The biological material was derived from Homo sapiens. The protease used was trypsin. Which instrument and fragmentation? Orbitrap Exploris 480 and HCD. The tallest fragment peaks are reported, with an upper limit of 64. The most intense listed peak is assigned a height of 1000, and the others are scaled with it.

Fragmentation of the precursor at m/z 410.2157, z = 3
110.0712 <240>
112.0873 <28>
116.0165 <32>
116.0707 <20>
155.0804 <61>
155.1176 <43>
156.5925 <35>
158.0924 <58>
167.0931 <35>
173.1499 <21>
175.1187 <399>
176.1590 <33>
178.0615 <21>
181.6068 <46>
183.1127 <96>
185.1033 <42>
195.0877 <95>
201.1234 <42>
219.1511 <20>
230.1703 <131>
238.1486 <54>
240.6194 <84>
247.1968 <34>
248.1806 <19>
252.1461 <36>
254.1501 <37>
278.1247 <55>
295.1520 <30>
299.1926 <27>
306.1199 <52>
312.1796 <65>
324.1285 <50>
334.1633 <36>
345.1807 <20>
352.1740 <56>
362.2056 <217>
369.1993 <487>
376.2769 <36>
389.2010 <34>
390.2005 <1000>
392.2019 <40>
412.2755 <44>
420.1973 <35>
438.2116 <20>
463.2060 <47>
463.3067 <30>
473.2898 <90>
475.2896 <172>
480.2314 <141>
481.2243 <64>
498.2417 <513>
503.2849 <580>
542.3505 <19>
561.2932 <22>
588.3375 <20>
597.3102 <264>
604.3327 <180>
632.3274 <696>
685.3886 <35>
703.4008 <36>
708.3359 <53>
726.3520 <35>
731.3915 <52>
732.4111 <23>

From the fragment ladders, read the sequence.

The uncharged mass of the precursor at m/z 410.2157 (3+) is 1227.625 Da.

From a start of water plus a proton (19.018), the y ions read from the C-terminal end:
y1 175.1187: +156.1009 = R
y2 312.1796: +137.0609 = H
y3 369.1993: +57.0197 = G
y4 498.2417: +129.0424 = E
y5 597.3102: +99.0685 = V
y6 726.3520: +129.0418 = E
From the last y ion to the whole peptide (MH+): 502.28 = a gap consistent with C(+57.02) + L/I, or S + W, after taking off the terminal +229.16

b series, N-terminal end first, starting from the mass of a proton (1.007):
b1 390.2005: +389.1932 = C(+57.02) with the terminal +229.16
b2 503.2849: +113.0844 = L/I
b3 632.3274: +129.0425 = E
b4 731.3915: +99.0641 = V

Match = [TMT6plex]-C[Carbamidomethyl]LEVEGHR, mass (calc.) = 1227.623 Da. The masses do not tell L from I, so that choice is not read from the ladders.

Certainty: 0.99
Fragment matches: b1 390.2005, b3 632.3274, b2 503.2849, y4 498.2417, y3 369.1993, y1 175.1187, y5 597.3102, immonium H 110.0712, a1 362.2056, a3 604.3327, a2 475.2896, y4-H2O 480.2314, whole tag 230.1703, internal GH 195.0877, y4-H2O++ 240.6194, y2 312.1796, y1-NH3 158.0924, y3-NH3 352.1740, y6-H2O 708.3359, b4 731.3915, internal EGH-H2O 306.1199, internal EGH 324.1285, y3++ 185.1033, a4 703.4008, internal GH-CO 167.0931, y2++ 156.5925, y6 726.3520, y2-NH3 295.1520, immonium R-NH3 112.0873